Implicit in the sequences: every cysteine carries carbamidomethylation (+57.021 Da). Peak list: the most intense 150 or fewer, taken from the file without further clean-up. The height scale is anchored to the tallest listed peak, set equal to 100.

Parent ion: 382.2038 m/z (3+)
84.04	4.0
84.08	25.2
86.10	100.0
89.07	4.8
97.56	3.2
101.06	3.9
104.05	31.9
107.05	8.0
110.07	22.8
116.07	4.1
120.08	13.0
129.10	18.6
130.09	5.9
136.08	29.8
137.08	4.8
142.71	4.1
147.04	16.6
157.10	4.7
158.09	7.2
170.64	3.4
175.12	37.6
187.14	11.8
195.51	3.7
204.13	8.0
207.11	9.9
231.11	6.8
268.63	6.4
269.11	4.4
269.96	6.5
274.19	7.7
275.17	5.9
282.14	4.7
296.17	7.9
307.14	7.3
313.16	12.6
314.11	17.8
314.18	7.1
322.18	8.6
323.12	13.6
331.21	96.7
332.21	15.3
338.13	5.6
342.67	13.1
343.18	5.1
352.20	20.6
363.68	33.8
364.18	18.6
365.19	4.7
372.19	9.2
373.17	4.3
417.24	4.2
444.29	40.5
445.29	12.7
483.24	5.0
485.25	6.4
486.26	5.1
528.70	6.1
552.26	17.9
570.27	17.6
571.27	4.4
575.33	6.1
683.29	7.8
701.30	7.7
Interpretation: TLHMSMLGVR
Match confidence: 0.99
Formula: C48H85N15O13S2; Calculated mass: 1143.5893 Da; Precursor error: +0.3 ppm; Intensity explained: 58%; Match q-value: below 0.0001; From protein: Transcription-repair-coupling factor (mfd, A0ABN3ZH94); Order not fixed by the main ion series: T1-H3
Fragment ions: L/I immonium = 86.10 | M immonium = 104.05 | H immonium = 110.07 | internal GV-28 = 129.10 | internal GV = 157.10 | y1-17 = 158.09 | y1 = 175.12 | a2 = 187.14 | internal HM = 269.11 | y2 = 274.19 | y3-17 = 314.18 | y3 = 331.21 | y3 M+1 = 332.21 | b3 = 352.20 | y4 = 444.29 | y4 M+1 = 445.29 | b4 = 483.24 | b5-18 = 552.26 | b5 = 570.27 | b5 M+1 = 571.27 | y5 = 575.33 | b6-18 = 683.29 | b6 = 701.30

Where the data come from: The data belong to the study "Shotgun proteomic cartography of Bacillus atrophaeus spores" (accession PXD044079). In terms of species, the sample is from Bacillus atrophaeus ATCC 9372. The sample: strain: ATCC 9372; material: spores; extract: SDS-PAGE single band, trypsin digest. For digestion, trypsin was used. Note that the instrument was Q Exactive HF.